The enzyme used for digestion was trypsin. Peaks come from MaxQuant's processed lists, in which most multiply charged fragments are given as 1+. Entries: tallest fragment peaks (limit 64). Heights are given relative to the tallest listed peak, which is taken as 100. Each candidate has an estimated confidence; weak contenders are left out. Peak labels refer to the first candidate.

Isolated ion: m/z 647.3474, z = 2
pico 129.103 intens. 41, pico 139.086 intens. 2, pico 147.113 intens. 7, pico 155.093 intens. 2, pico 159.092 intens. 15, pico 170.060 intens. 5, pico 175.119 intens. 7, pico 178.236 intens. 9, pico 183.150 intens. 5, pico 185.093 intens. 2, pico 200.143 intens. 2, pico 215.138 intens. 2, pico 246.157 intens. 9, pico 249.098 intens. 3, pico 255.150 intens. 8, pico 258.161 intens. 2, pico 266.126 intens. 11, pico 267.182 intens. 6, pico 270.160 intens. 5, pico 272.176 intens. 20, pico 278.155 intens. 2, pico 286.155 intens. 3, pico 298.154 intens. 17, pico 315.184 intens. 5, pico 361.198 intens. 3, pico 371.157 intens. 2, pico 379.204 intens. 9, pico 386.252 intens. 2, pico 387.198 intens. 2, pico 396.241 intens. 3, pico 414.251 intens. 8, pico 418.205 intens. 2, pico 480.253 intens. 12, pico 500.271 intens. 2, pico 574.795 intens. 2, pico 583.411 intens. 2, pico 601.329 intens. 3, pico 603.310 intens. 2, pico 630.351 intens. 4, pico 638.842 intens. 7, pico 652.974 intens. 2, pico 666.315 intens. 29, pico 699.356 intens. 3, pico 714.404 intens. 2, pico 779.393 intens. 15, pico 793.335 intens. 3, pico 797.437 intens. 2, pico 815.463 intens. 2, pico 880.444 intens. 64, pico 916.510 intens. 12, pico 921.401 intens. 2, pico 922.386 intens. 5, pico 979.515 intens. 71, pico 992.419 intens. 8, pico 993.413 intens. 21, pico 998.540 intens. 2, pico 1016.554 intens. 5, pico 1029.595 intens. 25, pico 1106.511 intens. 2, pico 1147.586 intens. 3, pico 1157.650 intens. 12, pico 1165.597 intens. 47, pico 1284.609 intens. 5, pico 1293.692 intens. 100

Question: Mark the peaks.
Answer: 147.113 [y(1) +K]; 278.155 [y(2) +M]; 379.204 [y(3) +T]; 480.253 [y(4) +T]; 666.315 [y(6) +GE]; 779.393 [y(7) +I]; 880.444 [y(8) +T]; 979.515 [y(9) +V]; 1165.597 [y(10) +W]; 315.184 [b(2) +KW]; 414.251 [b(3) +V]; 1016.554 [b(9)]; 1147.586 [b(10) +M]; 129.103 [y(1)-H2O]; 574.795 [y(10)-NH3^2]; 298.154 [b(2)-NH3]; 396.241 [b(3)-H2O]; 998.540 [b(9)-H2O]; 500.271 [b(9)-NH3^2]; 386.252 [a(3)]; 638.842 [p-NH3^2]; 1293.692 [p]; 215.138 [int TI]; 258.161 [int WV-CO]; 286.155 [int WV]; 159.092 [imm W]

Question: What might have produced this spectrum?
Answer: KWVTIGETTMK
Estimated probability: 99%
Alternative assignments: none close

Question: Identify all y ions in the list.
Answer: y1, y2, y3, y4, y6, y7, y8, y9 and y10.

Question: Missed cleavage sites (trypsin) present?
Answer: Missed cleavages: 1; C-terminal to K1.

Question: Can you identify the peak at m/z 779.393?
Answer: The identity of the m/z 779.393 peak is y(7): the last 7 residues (IGETTMK), charge 1+.

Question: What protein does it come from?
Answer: B-cell CLL/lymphoma 7 protein family member A (LOC118267181, A0A2H1VTE9, Spodoptera frugiperda), residues 33 to 43; the same sequence is also encoded elsewhere (other genes: 1).